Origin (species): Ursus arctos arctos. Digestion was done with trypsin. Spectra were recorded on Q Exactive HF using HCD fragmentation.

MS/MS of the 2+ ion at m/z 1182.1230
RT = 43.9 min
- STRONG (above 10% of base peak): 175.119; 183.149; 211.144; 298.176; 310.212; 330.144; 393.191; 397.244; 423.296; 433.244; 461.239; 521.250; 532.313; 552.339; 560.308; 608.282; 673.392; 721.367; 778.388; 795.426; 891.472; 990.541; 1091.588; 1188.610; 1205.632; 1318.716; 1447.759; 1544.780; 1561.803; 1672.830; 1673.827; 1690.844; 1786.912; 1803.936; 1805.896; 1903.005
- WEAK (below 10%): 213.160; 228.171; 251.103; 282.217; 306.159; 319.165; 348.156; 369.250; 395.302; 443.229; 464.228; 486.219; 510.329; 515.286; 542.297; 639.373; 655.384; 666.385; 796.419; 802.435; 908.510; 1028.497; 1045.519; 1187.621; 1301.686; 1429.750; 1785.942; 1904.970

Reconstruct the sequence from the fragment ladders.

Converting the precursor at m/z 1182.1230 (2+) to neutral mass gives 2362.231 Da.

With water plus a proton (19.018) as the starting point, the y ladder from the C-terminus reads:
y1 175.119: +156.101 = R
y2 306.159: +131.040 = M
y3 393.191: +87.032 = S
y4 464.228: +71.037 = A
y5 521.250: +57.022 = G
y6 608.282: +87.032 = S
y7 721.367: +113.085 = L/I
y8 778.388: +57.021 = G
y9 891.472: +113.084 = L/I
y10 990.541: +99.069 = V
y11 1091.588: +101.047 = T
y12 1205.632: +114.044 = N
y13 1318.716: +113.084 = L/I
y14 1447.759: +129.043 = E
y15 1561.803: +114.044 = N
y16 1690.844: +129.041 = E
y17 1803.936: +113.092 = L/I
y18 1903.005: +99.069 = V
How far from the last y ion to MH+? 460.23 = residues not identified by this step

b ions: N-terminus first, starting mass one proton (1.007):
b2 251.103: +250.096 = maybe S + Y; order not shown
b3 348.156: +97.053 = P
b4 461.239: +113.083 = L/I
b5 560.308: +99.069 = V
b6 673.392: +113.084 = L/I
b7 802.435: +129.043 = E
b9 1045.519: +243.084 = maybe D + Q, or E + N, or G + W; order not shown

Reading, N- to C-terminus: [250.096]PLVLENELNTVLGLSGASMR (unresolved stretches are given as masses). L is written for L/I.

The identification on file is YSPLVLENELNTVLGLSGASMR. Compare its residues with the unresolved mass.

The gap of 250.096 is YS, calculated 250.095.
Calculated mass 2362.220 Da; observed 2362.231 Da.

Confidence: 99%
Fragment assignments: 175.119 (y1) | 183.149 (internal PL-CO) | 211.144 (internal PL) | 213.160 (internal LV) | 251.103 (b2) | 298.176 (internal SPL) | 306.159 (y2) | 310.212 (internal PLV) | 330.144 (b3-H2O) | 348.156 (b3) | 393.191 (y3) | 397.244 (internal SPLV) | 423.296 (internal PLVL) | 433.244 (a4) | 443.229 (b4-H2O) | 461.239 (b4) | 464.228 (y4) | 486.219 (internal LENE) | 521.250 (y5) | 532.313 (a5) | 542.297 (b5-H2O) | 552.339 (internal PLVLE) | 560.308 (b5) | 608.282 (y6) | 655.384 (b6-H2O) | 666.385 (internal PLVLEN) | 673.392 (b6) | 721.367 (y7) | 778.388 (y8) | 802.435 (b7) | 891.472 (y9) | 990.541 (y10) | 1028.497 (b9-NH3) | 1045.519 (b9) | 1091.588 (y11) | 1187.621 (y12-H2O) | 1188.610 (y12-NH3) | 1205.632 (y12) | 1301.686 (y13-NH3) | 1318.716 (y13) | 1429.750 (y14-H2O) | 1447.759 (y14) | 1544.780 (y15-NH3) | 1561.803 (y15) | 1672.830 (y16-H2O) | 1673.827 (y16-NH3) | 1690.844 (y16) | 1786.912 (y17-NH3) | 1803.936 (y17) | 1903.005 (y18)